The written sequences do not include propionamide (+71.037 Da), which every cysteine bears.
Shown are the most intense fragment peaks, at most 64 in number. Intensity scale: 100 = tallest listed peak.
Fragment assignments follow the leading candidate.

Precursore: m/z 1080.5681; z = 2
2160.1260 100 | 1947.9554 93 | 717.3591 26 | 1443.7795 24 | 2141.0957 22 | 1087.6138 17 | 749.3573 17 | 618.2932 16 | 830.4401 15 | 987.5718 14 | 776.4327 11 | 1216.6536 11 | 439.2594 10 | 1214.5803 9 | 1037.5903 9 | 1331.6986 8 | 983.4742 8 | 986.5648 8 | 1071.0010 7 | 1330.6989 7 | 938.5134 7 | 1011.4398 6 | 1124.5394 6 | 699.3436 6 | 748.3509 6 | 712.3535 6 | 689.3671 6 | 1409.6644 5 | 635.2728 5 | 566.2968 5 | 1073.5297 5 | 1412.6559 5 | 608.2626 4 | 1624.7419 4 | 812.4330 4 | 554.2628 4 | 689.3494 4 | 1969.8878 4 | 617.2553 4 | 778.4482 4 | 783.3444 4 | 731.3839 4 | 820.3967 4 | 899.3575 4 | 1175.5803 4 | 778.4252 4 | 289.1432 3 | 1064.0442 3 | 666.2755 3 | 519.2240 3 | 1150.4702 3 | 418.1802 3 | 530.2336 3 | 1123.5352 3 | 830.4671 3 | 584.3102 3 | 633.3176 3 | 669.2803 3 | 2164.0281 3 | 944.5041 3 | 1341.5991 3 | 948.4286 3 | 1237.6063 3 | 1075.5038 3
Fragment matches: 566.2968 = y4, 776.4327 = y6, 986.5648 = y8, 1087.6138 = y9, 1216.6536 = y10, 1330.6989 = y11, 1443.7795 = y12, 618.2932 = b6, 717.3591 = b7, 830.4401 = b8, 1073.5297 = b10, 530.2336 = b5-17, 699.3436 = b7-18, 812.4330 = b8-18, 689.3671 = a7, 2160.1260 = p, 1331.6986 = y11 iso1
Candidate peptides:
1. VTSMQAVINETPLPIDLYR, 90%
Modified residues: none
Theoretical neutral mass: 2159.1296 Da
Precursor mass error: -3.7 ppm
Matched intensity: 45%
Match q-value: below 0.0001
Neutral mass: 2159.122 Da

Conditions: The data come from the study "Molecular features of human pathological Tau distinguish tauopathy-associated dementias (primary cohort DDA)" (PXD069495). The sample was prepared from Homo sapiens. The sample: material: cerebral cortex; clinical group: Alzheimer disease; extract: sarkosyl-insoluble fraction. Enzyme: trypsin. The data come from timsTOF Pro.